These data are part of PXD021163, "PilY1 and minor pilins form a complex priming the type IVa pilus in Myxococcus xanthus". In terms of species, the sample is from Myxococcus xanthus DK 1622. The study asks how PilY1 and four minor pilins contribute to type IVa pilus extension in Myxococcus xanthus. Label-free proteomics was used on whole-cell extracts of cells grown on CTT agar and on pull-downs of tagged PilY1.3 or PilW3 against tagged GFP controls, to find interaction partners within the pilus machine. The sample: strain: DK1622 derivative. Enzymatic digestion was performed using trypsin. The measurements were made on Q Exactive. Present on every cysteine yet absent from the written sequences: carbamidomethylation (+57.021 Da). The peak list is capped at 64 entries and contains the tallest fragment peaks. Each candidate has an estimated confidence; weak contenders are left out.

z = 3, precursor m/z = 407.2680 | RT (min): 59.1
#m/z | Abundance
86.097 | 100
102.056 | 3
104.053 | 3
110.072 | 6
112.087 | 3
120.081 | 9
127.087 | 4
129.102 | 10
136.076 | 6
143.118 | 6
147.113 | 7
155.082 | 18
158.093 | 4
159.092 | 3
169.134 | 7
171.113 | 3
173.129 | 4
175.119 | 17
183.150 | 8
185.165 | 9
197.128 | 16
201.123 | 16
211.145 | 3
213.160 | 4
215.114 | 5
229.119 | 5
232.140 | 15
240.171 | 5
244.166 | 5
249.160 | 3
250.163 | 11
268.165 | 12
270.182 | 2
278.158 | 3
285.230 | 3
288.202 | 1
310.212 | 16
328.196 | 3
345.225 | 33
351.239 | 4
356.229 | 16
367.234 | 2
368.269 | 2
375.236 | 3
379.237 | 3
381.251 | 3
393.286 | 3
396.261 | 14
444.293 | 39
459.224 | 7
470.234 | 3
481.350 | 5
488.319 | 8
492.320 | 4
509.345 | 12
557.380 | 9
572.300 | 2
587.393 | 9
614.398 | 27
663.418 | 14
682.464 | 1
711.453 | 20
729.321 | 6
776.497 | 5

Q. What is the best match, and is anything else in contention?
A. KAPVLPGIVIGR
Posterior probability: 0.99
Could also be: none in contention

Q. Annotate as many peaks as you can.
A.
175.119 → y1
232.140 → y2
345.225 → y3
444.293 → y4
557.380 → y5
614.398 → y6
711.453 → y7
356.229 → y7 2+
396.261 → b4
509.345 → b5
663.418 → b7
776.497 → b8
158.093 → y1-NH3
215.114 → y2-NH3
328.196 → y3-NH3
379.237 → b4-NH3
492.320 → b5-NH3
481.350 → a5
127.087 → internal PG-CO
143.118 → internal GI-CO
155.082 → internal PG
169.134 → internal PV-CO
171.113 → internal GI
183.150 → internal LP-CO
185.165 → internal VL-CO
197.128 → internal PV
211.145 → internal LP
213.160 → internal VL
268.165 → internal APV
270.182 → internal GIV
310.212 → internal PVL
367.234 → internal VLPG
381.251 → internal APVL
86.097 → immonium L/I
112.087 → immonium R-NH3